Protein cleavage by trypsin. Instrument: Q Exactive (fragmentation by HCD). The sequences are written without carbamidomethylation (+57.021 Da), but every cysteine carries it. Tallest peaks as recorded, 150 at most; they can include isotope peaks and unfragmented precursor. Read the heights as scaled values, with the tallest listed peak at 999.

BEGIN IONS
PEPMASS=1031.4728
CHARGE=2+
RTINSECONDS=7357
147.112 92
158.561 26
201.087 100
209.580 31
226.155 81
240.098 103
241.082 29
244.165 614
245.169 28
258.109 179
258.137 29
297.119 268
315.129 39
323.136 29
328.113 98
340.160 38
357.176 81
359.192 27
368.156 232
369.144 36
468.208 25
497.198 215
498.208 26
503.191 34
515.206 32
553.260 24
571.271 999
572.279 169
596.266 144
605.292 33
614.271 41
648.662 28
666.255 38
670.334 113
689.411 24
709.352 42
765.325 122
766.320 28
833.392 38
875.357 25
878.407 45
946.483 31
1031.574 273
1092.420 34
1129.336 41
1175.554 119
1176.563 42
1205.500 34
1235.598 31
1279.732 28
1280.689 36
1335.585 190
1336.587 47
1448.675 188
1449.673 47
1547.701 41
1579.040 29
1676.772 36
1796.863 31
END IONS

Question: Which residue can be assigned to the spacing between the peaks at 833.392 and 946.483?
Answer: For a gap of 113.091, the match is leucine or isoleucine (L/I), with residue mass 113.084.

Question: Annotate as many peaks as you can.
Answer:
ion	m/z
y5	571.27
y2	244.17
b3-H2O	297.12
b4-H2O	368.16
b5-H2O	497.20
y12	1335.59
y13	1448.68
b2	258.11
y5 M+1	572.28
b6-H2O	596.27
y11	1175.55
y6	670.33
b2-H2O	240.10
int AE	201.09
int PDD	328.11
y1	147.11
int GAEV	357.18
y2-H2O	226.16
y12 M+1	1336.59
y13 M+1	1449.67
y11 M+1	1176.56
b7-H2O	709.35
b6	614.27
b3	315.13
y7	833.39
y15	1676.77
b4-NH3	369.14
b5	515.21
y8	946.48
b2-NH3	241.08
y2 M+1	245.17
y3	359.19
y5-H2O	553.26

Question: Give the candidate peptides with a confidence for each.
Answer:
  EQGAEVLCGGDLYVPDDPK, 99%

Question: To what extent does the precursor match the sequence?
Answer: m/z calculated: 1031.4753. Resulting error: -2.4 ppm.